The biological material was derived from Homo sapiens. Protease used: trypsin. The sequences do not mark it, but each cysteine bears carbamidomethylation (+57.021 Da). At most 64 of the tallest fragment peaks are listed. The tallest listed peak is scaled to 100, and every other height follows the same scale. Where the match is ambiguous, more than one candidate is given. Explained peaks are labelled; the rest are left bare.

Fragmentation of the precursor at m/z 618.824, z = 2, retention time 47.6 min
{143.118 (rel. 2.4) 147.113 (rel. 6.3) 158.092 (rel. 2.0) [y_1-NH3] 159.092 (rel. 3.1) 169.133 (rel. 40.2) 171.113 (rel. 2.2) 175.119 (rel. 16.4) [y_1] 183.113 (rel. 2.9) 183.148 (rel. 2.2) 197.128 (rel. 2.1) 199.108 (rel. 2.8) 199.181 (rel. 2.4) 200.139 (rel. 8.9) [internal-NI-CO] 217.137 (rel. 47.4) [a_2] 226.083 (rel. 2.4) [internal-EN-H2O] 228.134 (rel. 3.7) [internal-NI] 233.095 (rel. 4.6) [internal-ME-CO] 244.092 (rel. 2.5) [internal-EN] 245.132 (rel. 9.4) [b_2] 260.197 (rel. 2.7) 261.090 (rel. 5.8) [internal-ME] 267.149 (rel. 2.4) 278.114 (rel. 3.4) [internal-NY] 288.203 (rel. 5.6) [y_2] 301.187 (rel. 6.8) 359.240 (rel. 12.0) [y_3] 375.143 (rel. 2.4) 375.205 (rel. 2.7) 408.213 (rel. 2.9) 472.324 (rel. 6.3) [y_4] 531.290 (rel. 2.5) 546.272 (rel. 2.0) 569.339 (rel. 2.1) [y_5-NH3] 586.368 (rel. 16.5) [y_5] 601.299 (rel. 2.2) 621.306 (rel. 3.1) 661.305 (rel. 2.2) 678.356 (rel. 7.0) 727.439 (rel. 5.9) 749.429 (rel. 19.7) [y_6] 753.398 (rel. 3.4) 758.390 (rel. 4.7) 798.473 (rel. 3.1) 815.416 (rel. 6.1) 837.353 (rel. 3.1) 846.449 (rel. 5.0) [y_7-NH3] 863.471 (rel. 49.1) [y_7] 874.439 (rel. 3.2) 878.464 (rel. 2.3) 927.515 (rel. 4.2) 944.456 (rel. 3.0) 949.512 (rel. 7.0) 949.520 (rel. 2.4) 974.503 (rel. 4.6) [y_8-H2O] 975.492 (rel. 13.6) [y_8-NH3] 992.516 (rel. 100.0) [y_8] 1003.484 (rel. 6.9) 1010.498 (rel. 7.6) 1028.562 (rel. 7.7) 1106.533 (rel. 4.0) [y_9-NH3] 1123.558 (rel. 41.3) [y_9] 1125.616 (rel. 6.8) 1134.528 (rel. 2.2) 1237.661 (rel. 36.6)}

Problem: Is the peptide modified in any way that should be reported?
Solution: The answer is no.

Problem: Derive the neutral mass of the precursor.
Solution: Neutral mass = 2 × (m/z − 1.00728) = 1235.633 Da.

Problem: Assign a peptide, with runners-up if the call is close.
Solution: IMENYNIALR, very high, 99%